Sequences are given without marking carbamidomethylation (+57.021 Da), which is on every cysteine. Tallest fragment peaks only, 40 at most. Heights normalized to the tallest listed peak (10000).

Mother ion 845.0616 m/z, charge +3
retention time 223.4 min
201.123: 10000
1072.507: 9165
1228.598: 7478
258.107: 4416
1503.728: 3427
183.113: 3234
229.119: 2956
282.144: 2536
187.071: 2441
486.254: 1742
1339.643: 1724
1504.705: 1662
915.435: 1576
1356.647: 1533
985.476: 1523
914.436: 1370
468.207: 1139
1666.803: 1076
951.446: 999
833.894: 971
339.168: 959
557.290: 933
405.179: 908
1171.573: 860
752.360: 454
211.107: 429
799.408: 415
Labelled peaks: int(GE) (187.071), a2 (201.123), b2-H2O (211.107), b2 (229.119), int(AGE) (258.107), b3-H2O (282.144), b4-H2O (339.168), int(AGEF) (405.179), b5-H2O (468.207), y4 (486.254), y5 (557.290), y14++ (752.360), y7 (799.408), y15++ (833.894), y8 (914.436), y16++ (915.435), y9 (985.476), y10 (1072.507), y11 (1171.573), y12 (1228.598), y13-NH3 (1339.643), y13 (1356.647), y14 (1503.728), y15 (1666.803)
Leading candidate: EVAGEFAYYFQGVSADELAHAMK, 0.99
Theoretical neutral mass: 2532.1631 Da
Share of listed intensity explained: 91%
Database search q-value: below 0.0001
Protein: Mannosyltransferase (PP_1780, Q88LZ6)
Taxon: Pseudomonas putida
Measured neutral mass: 2532.163 Da

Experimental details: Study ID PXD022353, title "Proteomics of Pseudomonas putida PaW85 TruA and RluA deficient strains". The specimen is from Pseudomonas putida KT2440. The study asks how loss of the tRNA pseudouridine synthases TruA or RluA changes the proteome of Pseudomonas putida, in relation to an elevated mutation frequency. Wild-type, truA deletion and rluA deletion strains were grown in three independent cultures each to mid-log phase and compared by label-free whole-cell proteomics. Recorded for this sample: strain: PaW85 (KT2440 isogenic); material: whole cells; genotype: rluA deletion; medium: M9 glucose + casamino acids; time: mid-log phase. Peptides were generated by digestion with trypsin. Mass spectrometer used: LTQ Orbitrap XL.